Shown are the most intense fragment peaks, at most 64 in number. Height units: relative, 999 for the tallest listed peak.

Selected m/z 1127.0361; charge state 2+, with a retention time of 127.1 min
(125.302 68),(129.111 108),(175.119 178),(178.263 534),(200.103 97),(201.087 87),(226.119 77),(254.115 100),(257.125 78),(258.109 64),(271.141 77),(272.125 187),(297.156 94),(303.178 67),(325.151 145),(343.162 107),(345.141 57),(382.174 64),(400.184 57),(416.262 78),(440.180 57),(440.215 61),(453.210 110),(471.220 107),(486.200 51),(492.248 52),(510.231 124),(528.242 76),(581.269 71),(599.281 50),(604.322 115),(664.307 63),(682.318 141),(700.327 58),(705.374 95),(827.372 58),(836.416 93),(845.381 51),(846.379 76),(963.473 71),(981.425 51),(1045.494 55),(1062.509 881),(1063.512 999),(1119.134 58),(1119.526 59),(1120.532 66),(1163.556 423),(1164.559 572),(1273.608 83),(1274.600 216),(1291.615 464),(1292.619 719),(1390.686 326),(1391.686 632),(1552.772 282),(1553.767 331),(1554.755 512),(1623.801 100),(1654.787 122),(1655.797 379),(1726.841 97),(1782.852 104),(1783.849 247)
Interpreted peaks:
175.119 y1 +R
303.178 y2 +Q
416.262 y3 +L
604.322 y5 +GM
705.374 y6 +T
836.416 y7 +M
1062.509 y9 +PE
1163.556 y10 +T
1291.615 y11 +Q
1390.686 y12 +V
1654.787 y14 +TY
1782.852 y16 +GA
201.087 b2 +EA
272.125 b3 +A
343.162 b4 +A
471.220 b5 +Q
528.242 b6 +G
599.281 b7 +A
700.327 b8 +T
1273.608 y11-H2O
1274.600 y11-NH3
254.115 b3-H2O
325.151 b4-H2O
453.210 b5-H2O
510.231 b6-H2O
581.269 b7-H2O
682.318 b8-H2O
845.381 b9-H2O
200.103 internal AQ
257.125 internal AQG
271.141 internal AAQ
492.248 internal TYVQ
1063.512 y9 M+1
1164.559 y10 M+1
1292.619 y11 M+1
Candidate peptides:
#1 EAAAQGATYVQTPEMTGMLQR - 99%
Modified residues: none
Elemental formula: C94H153N27O33S2
Calculated monoisotopic mass: 2252.0566 Da
Mass error: +0.5 ppm
Matched intensity: 62%
Protein's organism: Rhizobium etli
Observed mass: 2252.058 Da
Order not fixed by the main ion series: E1-A2, P13-E14, G17-M18

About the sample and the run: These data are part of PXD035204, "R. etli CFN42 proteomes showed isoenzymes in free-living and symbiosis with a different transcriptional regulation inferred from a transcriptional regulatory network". Origin (species): Rhizobium etli CFN 42. Recorded for this sample: strain: CFN42; material: free-living cells; setting: free-living culture; time: 6 h growth; medium: minimal medium with ammonium chloride and succinate. The proteins were cleaved with trypsin. MS/MS on LTQ, fragmentation by HCD.